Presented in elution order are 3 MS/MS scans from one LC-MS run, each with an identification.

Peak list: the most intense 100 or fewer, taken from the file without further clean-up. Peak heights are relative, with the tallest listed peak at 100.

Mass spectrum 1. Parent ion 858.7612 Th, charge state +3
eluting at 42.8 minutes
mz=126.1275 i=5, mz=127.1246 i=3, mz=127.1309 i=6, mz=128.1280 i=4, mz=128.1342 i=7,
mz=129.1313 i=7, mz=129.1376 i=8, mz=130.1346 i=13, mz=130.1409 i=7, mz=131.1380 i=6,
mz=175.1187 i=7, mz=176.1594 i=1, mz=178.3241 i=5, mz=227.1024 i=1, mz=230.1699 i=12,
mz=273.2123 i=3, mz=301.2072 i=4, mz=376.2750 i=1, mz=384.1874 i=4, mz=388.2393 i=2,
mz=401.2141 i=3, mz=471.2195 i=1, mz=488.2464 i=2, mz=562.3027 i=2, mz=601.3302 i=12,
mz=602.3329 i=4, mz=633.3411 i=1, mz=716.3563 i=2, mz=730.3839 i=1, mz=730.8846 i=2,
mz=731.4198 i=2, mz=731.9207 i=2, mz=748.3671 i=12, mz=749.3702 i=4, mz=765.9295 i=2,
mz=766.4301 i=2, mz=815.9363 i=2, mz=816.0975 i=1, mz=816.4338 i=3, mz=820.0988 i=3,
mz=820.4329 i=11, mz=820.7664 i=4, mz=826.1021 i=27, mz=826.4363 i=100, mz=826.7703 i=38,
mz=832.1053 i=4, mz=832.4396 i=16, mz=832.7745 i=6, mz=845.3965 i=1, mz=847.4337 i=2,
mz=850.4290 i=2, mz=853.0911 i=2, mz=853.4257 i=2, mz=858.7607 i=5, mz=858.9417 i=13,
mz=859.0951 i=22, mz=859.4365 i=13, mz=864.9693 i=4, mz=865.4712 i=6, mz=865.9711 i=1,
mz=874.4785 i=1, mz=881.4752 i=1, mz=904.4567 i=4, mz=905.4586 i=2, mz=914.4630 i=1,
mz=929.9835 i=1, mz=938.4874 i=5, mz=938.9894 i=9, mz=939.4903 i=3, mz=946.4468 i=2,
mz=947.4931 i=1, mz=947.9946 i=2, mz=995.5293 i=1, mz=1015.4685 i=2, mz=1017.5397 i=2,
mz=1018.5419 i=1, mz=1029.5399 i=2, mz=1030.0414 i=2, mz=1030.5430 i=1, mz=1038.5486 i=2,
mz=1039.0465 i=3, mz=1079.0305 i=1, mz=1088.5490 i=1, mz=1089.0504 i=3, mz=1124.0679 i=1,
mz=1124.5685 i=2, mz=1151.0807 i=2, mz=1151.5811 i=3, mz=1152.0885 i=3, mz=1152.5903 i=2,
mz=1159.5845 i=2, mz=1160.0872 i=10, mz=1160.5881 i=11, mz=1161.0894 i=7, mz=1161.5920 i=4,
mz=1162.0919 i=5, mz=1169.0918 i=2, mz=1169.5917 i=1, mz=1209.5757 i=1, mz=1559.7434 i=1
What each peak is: y1 at 175.1187 | y3 at 401.2141 | b1 at 301.2072 | b2 at 388.2393 | b4 at 562.3027 | b5 at 633.3411 | b6 at 748.3671 | b7 at 847.4337 | b8 at 904.4567 | b9 at 1017.5397 | b11++ at 731.4198 | b15++ at 947.4931 | y3-NH3 at 384.1874 | y9-H3PO4 at 1015.4685 | y11-H3PO4++ at 730.3839 | y14-H3PO4++ at 864.9693 | y19-H3PO4++ at 1088.5490 | b12-H2O++ at 765.9295 | b15-H2O++ at 938.4874 | b16-NH3++ at 995.5293 | b17-H3PO4++ at 1038.5486 | b17-NH3++ at 1079.0305 | a1 at 273.2123 | p-H3PO4+++ at 826.1021 | p-NH3+++ at 853.0911 | p+++ at 858.7607 | cleaved tag at 230.1699 | tag reporter at 126.1275 | tag reporter at 127.1246 | tag reporter at 127.1309 | tag reporter at 128.1280 | tag reporter at 128.1342 | tag reporter at 129.1313 | tag reporter at 129.1376 | tag reporter at 130.1346 | tag reporter at 130.1409 | tag reporter at 131.1380 | y11-H3PO4++ isotope at 730.8846 | b11++ isotope at 731.9207 | b6 isotope at 749.3702 | b12-H2O++ isotope at 766.4301 | p-NH3+++ isotope at 853.4257 | y14-H3PO4++ isotope at 865.4712 | y14-H3PO4++ 2nd isotope at 865.9711 | b8 isotope at 905.4586 | b15-H2O++ isotope at 938.9894 | b15-H2O++ 2nd isotope at 939.4903 | b15++ isotope at 947.9946 | b9 isotope at 1018.5419 | b17-H3PO4++ isotope at 1039.0465 | y19-H3PO4++ isotope at 1089.0504
Best candidate: [TMT6plex]-ASSSADVGISK[TMT6plex]STEDLS[Phospho]PQ[Deamidated]R
Confidence in the match: 90%
Not ruled out: n/a
Mods: a TMT 6/10/11-plex tag on the N-terminus, a TMT 6/10/11-plex tag on K11, phosphorylation on S17 and deamidation on Q19
Elemental formula: C98[13C]8H179N26[15N]2O43P
Protein match: Erbin (Erbin, Q80TH2)
Residues: 838-857
Measured neutral mass: 2573.262 Da

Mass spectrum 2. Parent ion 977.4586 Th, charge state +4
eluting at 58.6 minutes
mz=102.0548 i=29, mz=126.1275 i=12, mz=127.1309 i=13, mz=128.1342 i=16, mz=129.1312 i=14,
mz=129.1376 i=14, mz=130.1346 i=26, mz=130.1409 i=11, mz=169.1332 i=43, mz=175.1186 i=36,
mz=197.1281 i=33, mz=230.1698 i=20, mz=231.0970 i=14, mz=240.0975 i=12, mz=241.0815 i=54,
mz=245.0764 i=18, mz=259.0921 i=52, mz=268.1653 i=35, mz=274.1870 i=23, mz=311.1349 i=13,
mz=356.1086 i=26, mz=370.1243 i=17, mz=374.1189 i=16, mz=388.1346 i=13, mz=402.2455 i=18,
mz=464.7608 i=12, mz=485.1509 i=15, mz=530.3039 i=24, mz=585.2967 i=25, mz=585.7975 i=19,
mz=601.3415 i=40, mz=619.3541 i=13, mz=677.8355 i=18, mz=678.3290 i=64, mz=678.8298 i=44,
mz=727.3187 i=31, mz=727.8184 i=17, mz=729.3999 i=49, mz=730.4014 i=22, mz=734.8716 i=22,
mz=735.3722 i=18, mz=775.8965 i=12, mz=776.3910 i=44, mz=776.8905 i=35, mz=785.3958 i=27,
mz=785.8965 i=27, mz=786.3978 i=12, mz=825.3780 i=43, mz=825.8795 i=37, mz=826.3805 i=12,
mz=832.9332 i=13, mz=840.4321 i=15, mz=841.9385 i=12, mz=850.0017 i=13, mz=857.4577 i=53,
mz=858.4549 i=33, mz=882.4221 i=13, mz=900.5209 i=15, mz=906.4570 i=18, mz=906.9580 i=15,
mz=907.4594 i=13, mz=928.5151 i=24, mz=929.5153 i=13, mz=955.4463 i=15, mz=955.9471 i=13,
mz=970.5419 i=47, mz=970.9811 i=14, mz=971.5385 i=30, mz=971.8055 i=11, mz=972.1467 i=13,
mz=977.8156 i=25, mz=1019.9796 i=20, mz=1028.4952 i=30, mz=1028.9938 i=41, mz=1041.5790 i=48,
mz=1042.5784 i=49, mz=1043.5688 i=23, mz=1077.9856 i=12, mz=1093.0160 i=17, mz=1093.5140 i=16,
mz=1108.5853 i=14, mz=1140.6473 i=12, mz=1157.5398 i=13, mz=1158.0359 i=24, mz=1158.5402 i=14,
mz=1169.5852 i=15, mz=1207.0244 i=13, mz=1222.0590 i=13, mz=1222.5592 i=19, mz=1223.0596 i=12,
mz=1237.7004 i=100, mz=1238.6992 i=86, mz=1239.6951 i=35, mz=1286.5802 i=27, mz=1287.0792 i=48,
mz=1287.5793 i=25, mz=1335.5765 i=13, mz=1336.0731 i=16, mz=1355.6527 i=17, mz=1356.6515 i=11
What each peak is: y1 at 175.1186 | y2 at 274.1870 | y3 at 402.2455 | y4 at 530.3039 | y5 at 601.3415 | y6 at 729.3999 | y7 at 857.4577 | y8 at 970.5419 | y9 at 1041.5790 | y10 at 1140.6473 | y11 at 1237.7004 | y11++ at 619.3541 | b7 at 928.5151 | b7++ at 464.7608 | b16++ at 955.4463 | b22++ at 1335.5765 | y7-NH3 at 840.4321 | b10-H2O at 1169.5852 | b10-H2O++ at 585.2967 | b12-H2O at 1355.6527 | b12-H2O++ at 678.3290 | b13-H2O++ at 734.8716 | b14-H3PO4++ at 785.3958 | b14-H2O++ at 825.3780 | b15-H3PO4++ at 841.9385 | b16-H3PO4++ at 906.4570 | b17-H3PO4++ at 970.9811 | b18-H3PO4++ at 1028.4952 | b19-H3PO4++ at 1093.0160 | b20-H3PO4++ at 1157.5398 | b21-H3PO4++ at 1222.0590 | b22-H3PO4++ at 1286.5802 | a7 at 900.5209 | internal-PV-CO at 169.1332 | internal-PV at 197.1281 | internal-EE-CO at 231.0970 | internal-EE-H2O at 241.0815 | internal-ED at 245.0764 | internal-EE at 259.0921 | internal-PVA at 268.1653 | internal-EED-H2O at 356.1086 | internal-EEE-H2O at 370.1243 | internal-EED at 374.1189 | internal-EEE at 388.1346 | imm E at 102.0548 | cleaved tag at 230.1698 | tag reporter at 126.1275 | tag reporter at 127.1309 | tag reporter at 128.1342 | tag reporter at 129.1312 | tag reporter at 129.1376 | tag reporter at 130.1346 | tag reporter at 130.1409 | b10-H2O++ isotope at 585.7975 | b12-H2O++ isotope at 678.8298 | y6 isotope at 730.4014 | b13-H2O++ isotope at 735.3722 | b14-H3PO4++ isotope at 785.8965 | b14-H3PO4++ 2nd isotope at 786.3978 | b14-H2O++ isotope at 825.8795 | b14-H2O++ 2nd isotope at 826.3805 | y7 isotope at 858.4549 | b16-H3PO4++ isotope at 906.9580 | b16-H3PO4++ 2nd isotope at 907.4594 | b7 isotope at 929.5153 | b16++ isotope at 955.9471 | y8 isotope at 971.5385 | b18-H3PO4++ isotope at 1028.9938 | y9 isotope at 1042.5784 | b19-H3PO4++ isotope at 1093.5140 | b20-H3PO4++ isotope at 1158.0359 | b20-H3PO4++ 2nd isotope at 1158.5402 | b21-H3PO4++ isotope at 1222.5592 | b21-H3PO4++ 2nd isotope at 1223.0596 | y11 isotope at 1238.6992 | y11 2nd isotope at 1239.6951 | b22-H3PO4++ isotope at 1287.0792 | b22-H3PO4++ 2nd isotope at 1287.5793 | b22++ isotope at 1336.0731 | b12-H2O isotope at 1356.6515
Best candidate: [TMT6plex]-RGNNSAVGSN[Deamidated]ADLT[Phospho]IEEDEEEEPVALQQAQQVR
Confidence in the match: 90%
Not ruled out: n/a
Mods: a TMT 6/10/11-plex tag on the N-terminus, deamidation on N10 and phosphorylation on T14
Elemental formula: C154[13C]4H258N46[15N]O66P
Protein match: Caveolae-associated protein 2 (Cavin2, Q63918)
Residues: 355-387
Measured neutral mass: 3905.805 Da

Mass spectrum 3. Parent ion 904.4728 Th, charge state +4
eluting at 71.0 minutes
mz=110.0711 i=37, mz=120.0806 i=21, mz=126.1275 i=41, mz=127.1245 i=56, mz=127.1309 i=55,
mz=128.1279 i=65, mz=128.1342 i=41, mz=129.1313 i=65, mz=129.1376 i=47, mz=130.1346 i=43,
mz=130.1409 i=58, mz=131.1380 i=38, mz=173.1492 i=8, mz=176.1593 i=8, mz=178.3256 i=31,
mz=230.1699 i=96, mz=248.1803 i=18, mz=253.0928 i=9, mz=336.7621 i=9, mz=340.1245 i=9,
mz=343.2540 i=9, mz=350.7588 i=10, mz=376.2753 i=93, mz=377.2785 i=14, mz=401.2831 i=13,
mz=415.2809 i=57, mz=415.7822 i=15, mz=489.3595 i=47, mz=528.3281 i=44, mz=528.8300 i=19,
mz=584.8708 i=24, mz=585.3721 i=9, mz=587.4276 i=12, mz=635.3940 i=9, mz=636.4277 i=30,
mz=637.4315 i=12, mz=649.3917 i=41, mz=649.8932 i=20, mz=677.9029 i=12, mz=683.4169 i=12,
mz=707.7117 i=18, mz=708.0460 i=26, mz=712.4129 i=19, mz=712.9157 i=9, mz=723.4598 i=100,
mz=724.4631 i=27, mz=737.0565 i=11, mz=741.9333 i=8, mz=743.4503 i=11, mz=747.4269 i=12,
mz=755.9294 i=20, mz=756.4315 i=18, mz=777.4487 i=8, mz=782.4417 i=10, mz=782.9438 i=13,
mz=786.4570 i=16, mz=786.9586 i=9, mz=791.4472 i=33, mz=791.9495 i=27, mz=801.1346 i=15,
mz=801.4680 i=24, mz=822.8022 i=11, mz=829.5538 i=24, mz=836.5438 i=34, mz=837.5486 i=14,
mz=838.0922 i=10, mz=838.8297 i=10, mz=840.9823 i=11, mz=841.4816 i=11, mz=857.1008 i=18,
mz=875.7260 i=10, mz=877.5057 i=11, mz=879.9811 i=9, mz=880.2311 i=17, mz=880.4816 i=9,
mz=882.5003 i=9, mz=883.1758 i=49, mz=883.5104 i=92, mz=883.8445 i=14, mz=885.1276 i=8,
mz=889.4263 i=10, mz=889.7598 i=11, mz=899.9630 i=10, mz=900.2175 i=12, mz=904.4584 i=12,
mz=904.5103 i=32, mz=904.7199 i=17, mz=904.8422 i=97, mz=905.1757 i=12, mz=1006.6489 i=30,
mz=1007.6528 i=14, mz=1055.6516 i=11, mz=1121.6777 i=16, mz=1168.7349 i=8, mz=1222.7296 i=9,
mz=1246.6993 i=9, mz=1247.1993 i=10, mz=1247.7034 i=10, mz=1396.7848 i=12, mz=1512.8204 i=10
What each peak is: y1 at 376.2753 | y2 at 489.3595 | y3 at 636.4277 | y4 at 723.4598 | y5 at 836.5438 | y7 at 1006.6489 | y8 at 1121.6777 | y9 at 1222.7296 | y11 at 1396.7848 | b1 at 587.4276 | b2++ at 350.7588 | b3 at 829.5538 | b3++ at 415.2809 | b5 at 1055.6516 | b5++ at 528.3281 | b6 at 1168.7349 | b6++ at 584.8708 | b7++ at 649.3917 | b8++ at 677.9029 | b21+++ at 889.4263 | b9-H2O++ at 712.4129 | b10-H3PO4++ at 755.9294 | b11-H3PO4++ at 791.4472 | b12-H3PO4++ at 840.9823 | p-H3PO4++++ at 879.9811 | p-NH3++++ at 900.2175 | internal-HD at 253.0928 | internal-SHD at 340.1245 | imm H at 110.0711 | imm F at 120.0806 | cleaved tag at 230.1699 | tag reporter at 126.1275 | tag reporter at 127.1245 | tag reporter at 127.1309 | tag reporter at 128.1279 | tag reporter at 128.1342 | tag reporter at 129.1313 | tag reporter at 129.1376 | tag reporter at 130.1346 | tag reporter at 130.1409 | tag reporter at 131.1380 | y1 isotope at 377.2785 | b3++ isotope at 415.7822 | b5++ isotope at 528.8300 | b6++ isotope at 585.3721 | y3 isotope at 637.4315 | b7++ isotope at 649.8932 | b9-H2O++ isotope at 712.9157 | y4 isotope at 724.4631 | b10-H3PO4++ isotope at 756.4315 | b11-H3PO4++ isotope at 791.9495 | y5 isotope at 837.5486 | b12-H3PO4++ isotope at 841.4816 | p-H3PO4++++ isotope at 880.2311 | p-H3PO4++++ 2nd isotope at 880.4816 | b21+++ isotope at 889.7598 | y7 isotope at 1007.6528
Best candidate: [TMT6plex]-K[TMT6plex]IEPELEGSS[Phospho]AVTSHDSSTN[Deamidated]GLISFIK[TMT6plex]
Confidence in the match: 90%
Not ruled out: n/a
Mods: a TMT 6/10/11-plex tag on the N-terminus, a TMT 6/10/11-plex tag on K1, phosphorylation on S10, deamidation on N20 and a TMT 6/10/11-plex tag on K27
Elemental formula: C147[13C]12H260N34[15N]3O55P
Protein match: Glucose-6-phosphate isomerase (Gpi, P06745)
Residues: 524-550
Measured neutral mass: 3613.862 Da

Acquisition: organism=Mus musculus. Recorded for this sample: strain: C57BL/6J; material: quadriceps muscle; extract: TiO2 phosphopeptide enrichment (acetyl-lysine flow-through); sex: female; mixed groups: young, aged, aged + Corylin, pooled reference. Protein digestion was performed with trypsin. The instrument used was Orbitrap Fusion Lumos.